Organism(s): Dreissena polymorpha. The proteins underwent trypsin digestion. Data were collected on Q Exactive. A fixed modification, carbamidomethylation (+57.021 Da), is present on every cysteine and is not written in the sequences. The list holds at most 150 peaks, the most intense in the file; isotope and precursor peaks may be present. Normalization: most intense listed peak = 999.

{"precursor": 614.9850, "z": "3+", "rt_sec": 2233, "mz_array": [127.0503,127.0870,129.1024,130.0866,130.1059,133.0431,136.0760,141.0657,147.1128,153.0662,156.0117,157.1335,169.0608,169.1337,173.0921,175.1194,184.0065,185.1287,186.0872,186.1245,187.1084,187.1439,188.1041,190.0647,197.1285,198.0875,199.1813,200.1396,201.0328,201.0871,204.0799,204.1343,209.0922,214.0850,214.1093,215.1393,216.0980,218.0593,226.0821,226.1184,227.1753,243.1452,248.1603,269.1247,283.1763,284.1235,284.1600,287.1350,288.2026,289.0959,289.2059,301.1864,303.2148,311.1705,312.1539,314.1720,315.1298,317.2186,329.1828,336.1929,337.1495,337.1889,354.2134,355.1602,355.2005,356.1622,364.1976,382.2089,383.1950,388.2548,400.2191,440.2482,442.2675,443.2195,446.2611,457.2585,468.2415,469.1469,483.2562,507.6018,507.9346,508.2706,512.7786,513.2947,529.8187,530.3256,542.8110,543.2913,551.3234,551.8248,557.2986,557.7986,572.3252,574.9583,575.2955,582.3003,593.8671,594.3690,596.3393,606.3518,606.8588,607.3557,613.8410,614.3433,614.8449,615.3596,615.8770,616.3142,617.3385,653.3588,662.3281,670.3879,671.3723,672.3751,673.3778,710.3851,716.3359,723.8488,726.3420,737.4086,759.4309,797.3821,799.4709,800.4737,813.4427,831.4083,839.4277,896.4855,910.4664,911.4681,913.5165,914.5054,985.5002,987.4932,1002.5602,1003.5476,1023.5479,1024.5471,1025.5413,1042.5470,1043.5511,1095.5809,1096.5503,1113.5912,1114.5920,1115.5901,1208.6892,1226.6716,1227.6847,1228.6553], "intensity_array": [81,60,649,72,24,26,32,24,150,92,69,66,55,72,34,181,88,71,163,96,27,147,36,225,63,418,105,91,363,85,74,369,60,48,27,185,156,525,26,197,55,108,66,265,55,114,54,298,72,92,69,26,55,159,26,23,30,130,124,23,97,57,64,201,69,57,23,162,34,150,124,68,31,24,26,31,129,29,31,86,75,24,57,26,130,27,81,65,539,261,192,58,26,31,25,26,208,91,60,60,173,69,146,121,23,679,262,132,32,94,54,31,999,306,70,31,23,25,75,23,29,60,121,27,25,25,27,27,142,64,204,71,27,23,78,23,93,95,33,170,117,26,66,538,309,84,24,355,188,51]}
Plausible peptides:
1) GCANTIIAENKPGEAIGK (prob. 0.99)
Mods: only the fixed ones | Chemical formula: C77H131N23O27S | Theoretical neutral mass: 1841.9305 Da | Precursor mass error: +1.4 ppm | Bond coverage: 13 of 17 | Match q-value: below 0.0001 | Source protein: succinate dehydrogenase (DPMN_021450, A0A9D4NM66) | Species: Dreissena polymorpha | Neutral mass: 1841.933 Da | Order taken from the database: G1-C2, N4-T5, P12-E14
Annotation: 147.1128 = y1; 204.1343 = y2; 317.2186 = y3; 388.2548 = y4; 671.3723 = y7; 336.1929 = y7^2; 799.4709 = y8; 913.5165 = y9; 457.2585 = y9^2; 1042.5470 = y10; 1113.5912 = y11; 557.2986 = y11^2; 1226.6716 = y12; 670.3879 = y13^2; 813.4427 = y16^2; 218.0593 = b2; 289.0959 = b3; 129.1024 = y1-H2O; 130.0866 = y1-NH3; 186.1245 = y2-H2O; 187.1084 = y2-NH3; 653.3588 = y7-H2O; 896.4855 = y9-NH3; 1024.5471 = y10-H2O; 512.7786 = y10-H2O^2; 1095.5809 = y11-H2O; 190.0647 = a2; 269.1247 = internal ANT-H2O; 283.1763 = internal KPG; 284.1235 = internal PGE; 287.1350 = internal ANT; 311.1705 = internal NTI-H2O; 314.1720 = internal IAE; 315.1298 = internal AEN; 329.1828 = internal NTI; 355.1602 = internal PGEA; 400.2191 = internal ANTI; 442.2675 = internal NTII; 468.2415 = internal PGEAI; 133.0431 = imm. C(cam); 130.1059 = y1-H2O M+1; 356.1622 = internal PGEA M+1; 557.7986 = y11^2 M+1; 672.3751 = y7 M+1; 673.3778 = y7 M+2; 800.4737 = y8 M+1; 1043.5511 = y10 M+1; 1114.5920 = y11 M+1; 1115.5901 = y11 M+2; 1227.6847 = y12 M+1